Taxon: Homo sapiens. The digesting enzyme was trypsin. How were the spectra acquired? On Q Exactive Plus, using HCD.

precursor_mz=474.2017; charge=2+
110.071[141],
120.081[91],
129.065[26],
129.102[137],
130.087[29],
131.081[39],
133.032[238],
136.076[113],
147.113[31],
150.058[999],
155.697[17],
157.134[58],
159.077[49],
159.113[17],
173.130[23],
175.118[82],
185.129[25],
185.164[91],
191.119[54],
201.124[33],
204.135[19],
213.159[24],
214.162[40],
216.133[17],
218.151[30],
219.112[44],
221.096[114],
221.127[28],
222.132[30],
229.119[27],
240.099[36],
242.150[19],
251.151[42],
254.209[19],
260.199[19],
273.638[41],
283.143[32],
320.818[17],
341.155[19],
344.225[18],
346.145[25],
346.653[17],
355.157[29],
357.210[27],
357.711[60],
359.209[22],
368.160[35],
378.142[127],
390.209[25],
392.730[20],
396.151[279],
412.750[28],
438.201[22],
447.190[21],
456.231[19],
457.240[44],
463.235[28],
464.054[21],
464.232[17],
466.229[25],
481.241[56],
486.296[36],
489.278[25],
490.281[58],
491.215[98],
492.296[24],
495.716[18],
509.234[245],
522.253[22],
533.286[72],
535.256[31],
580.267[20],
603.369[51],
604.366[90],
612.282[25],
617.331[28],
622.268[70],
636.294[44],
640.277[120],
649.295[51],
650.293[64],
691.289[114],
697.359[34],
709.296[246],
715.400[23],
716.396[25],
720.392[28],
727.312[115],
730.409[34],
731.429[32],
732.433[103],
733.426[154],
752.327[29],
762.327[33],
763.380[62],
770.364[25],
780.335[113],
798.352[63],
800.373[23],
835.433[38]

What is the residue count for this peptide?
8 amino acid residues.

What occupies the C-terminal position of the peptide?
M, methionine.

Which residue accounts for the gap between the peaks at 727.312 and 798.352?
The match is alanine (A): gap 71.040, residue mass 71.037.

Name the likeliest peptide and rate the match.
EEHLMSAM
Probability: 95%

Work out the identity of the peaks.
y1: 150.058
b3: 396.151
b6-H2O: 709.296
b4: 509.234
Imm-H: 110.071
b3-H2O: 378.142
b5: 640.277
b6: 727.312
y2: 221.096
b7-H2O: 780.335
b4-H2O: 491.215
b5-H2O: 622.268
b7: 798.352
a4: 481.241
int SA: 159.077
int HL: 251.151
int SA-CO: 131.081
a3: 368.160
b6-H2O++: 355.157
a5: 612.282

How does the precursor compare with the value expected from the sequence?
The error is 0.0 ppm, given a calculated m/z of 474.2017.

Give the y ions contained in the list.
y1 and y2.

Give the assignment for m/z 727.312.
m/z 727.312 is assigned as b6, that is, the first 6 residues (EEHLMS), charge 1+.